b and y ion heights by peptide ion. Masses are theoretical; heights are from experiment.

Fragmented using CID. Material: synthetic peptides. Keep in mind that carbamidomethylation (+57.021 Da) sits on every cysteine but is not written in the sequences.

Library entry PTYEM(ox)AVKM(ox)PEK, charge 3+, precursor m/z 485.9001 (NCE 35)
* 147.113 : 2 y1
* 199.108 : 8 b2
* 373.208 : 8 y3
* 374.207 : 4 y6++
* 468.728 : 14 b8++
* 491.214 : 2 b4
* 520.244 : 6 y4
* 542.246 : 2 b9++
* 547.765 : 6 y9++
* 629.296 : 100 y10++
* 638.249 : 6 b5
* 648.339 : 31 y5
* 655.294 : 14 b11++
* 679.820 : 47 y11++
* 709.286 : 6 b6
* 747.407 : 4 y6
* 808.355 : 4 b7

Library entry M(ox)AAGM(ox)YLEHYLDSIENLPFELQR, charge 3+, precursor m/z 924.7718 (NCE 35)
* 303.178 : 2 y2
* 395.216 : 1 y6++
* 416.262 : 3 y3
* 545.304 : 3 y4
* 600.247 : 2 b10++
* 656.789 : 2 b11++
* 657.237 : 2 b6
* 673.359 : 1 y11++
* 692.373 : 4 y5
* 714.302 : 4 b12++
* 757.818 : 8 b13++
* 787.415 : 2 y13++
* 789.425 : 97 y6
* 814.360 : 11 b14++
* 868.946 : 2 y14++
* 878.881 : 20 b15++
* 899.364 : 2 b8
* 902.509 : 10 y7
* 935.903 : 7 b16++
* 937.476 : 6 y15++
* 992.445 : 100 b17++
* 1016.552 : 14 y8
* 1036.423 : 1 b9
* 1114.506 : 3 b19++
* 1140.071 : 1 y18++
* 1145.595 : 19 y9
* 1179.027 : 6 b20++
* 1235.569 : 5 b21++
* 1299.598 : 8 b22++
* 1312.570 : 3 b11
* 1427.597 : 5 b12
* 1460.738 : 1 y12
* 1627.713 : 1 b14

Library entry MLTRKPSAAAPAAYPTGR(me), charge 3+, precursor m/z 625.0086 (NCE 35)
* 189.135 : 1 y1
* 245.132 : 5 b2
* 246.156 : 1 y2
* 315.691 : 1 b5++
* 346.180 : 1 b3
* 347.204 : 1 y3
* 364.218 : 1 b6++
* 375.201 : 5 y7++
* 423.727 : 66 y8++
* 443.252 : 2 b8++
* 444.257 : 40 y4
* 459.246 : 5 y9++
* 478.771 : 6 b9++
* 494.764 : 2 y10++
* 502.281 : 3 b4
* 514.289 : 51 b10++
* 530.283 : 2 y11++
* 562.816 : 16 b11++
* 598.334 : 18 b12++
* 607.320 : 42 y5
* 630.376 : 2 b5
* 633.853 : 4 b13++
* 678.357 : 29 y6
* 715.385 : 16 b14++
* 727.428 : 1 b6
* 749.394 : 15 y7
* 764.423 : 2 y15++
* 814.460 : 2 b7
* 814.947 : 5 y16++
* 842.946 : 2 b17++
* 846.447 : 100 y8
* 871.489 : 4 y17++
* 885.497 : 3 b8
* 917.484 : 6 y9
* 956.535 : 6 b9
* 988.521 : 2 y10
* 1027.572 : 45 b10

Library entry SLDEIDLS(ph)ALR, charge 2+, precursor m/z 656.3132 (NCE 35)
* 201.123 : 9 b2
* 288.203 : 11 y2
* 316.150 : 19 b3
* 320.165 : 2 y5++
* 359.240 : 49 y3
* 377.678 : 5 y6++
* 434.220 : 4 y7++
* 445.193 : 32 b4
* 498.742 : 10 y8++
* 526.238 : 80 y4
* 556.255 : 40 y9++
* 558.277 : 70 b5
* 612.797 : 25 y10++
* 639.323 : 99 y5
* 673.304 : 21 b6
* 754.349 : 100 y6
* 786.388 : 37 b7
* 867.434 : 57 y7
* 953.386 : 4 b8
* 996.476 : 15 y8
* 1024.423 : 4 b9
* 1111.503 : 59 y9
* 1137.508 : 13 b10